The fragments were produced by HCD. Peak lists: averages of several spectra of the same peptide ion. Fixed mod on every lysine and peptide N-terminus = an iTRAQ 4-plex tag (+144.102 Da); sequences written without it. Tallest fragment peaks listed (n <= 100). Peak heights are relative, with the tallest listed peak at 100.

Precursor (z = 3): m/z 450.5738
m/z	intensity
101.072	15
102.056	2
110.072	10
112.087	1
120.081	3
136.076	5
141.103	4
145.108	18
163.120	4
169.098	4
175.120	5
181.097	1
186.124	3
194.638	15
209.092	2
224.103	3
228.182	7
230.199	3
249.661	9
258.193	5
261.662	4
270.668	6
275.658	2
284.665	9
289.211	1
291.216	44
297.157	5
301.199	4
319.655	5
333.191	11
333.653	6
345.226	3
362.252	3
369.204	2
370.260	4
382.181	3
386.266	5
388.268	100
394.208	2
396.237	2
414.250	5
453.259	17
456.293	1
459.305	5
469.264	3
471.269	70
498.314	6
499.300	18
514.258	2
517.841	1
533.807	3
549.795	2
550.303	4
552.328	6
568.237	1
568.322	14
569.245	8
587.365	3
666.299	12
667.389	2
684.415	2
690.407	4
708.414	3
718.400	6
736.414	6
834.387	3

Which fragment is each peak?
291.216 [y1+] | 388.268 [y2+] | 194.638 [y2++] | 587.365 [y4+] | 684.415 [y5+] | 258.193 [b1+] | 345.226 [b2+] | 569.245 [b4+] | 666.299 [b5+] | 834.387 [b7+] | 370.260 [y2-H2O+] | 186.124 [y2-NH3++] | 498.314 [y3-H2O+] | 499.300 [y3-NH3+] | 667.389 [y5-NH3+] | 414.250 [b3-H3PO4+] | 471.269 [b4-H3PO4+] | 568.322 [b5-H3PO4+] | 736.414 [b7-H3PO4+] | 230.199 [a1+] | 141.103 [PA-CO internal] | 169.098 [PA internal] | 297.157 [PAQ internal] | 394.208 [PPAQ internal] | 101.072 [imm(Q)] | 145.108 [intact tag]

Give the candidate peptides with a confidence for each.
LSS(ph)GPPAQPK
Reliability: 0.90
Close rivals: LS(ph)SGPPAQPK - 0.05

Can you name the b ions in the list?
b1, b2, b4, b5 and b7.

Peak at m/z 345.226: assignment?
Identity of m/z 345.226: b2+ - the first 2 residues (LS), charge 1+.

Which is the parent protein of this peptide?
PHD finger protein 11 (Phf11, A6H5X4), residues 168 to 177.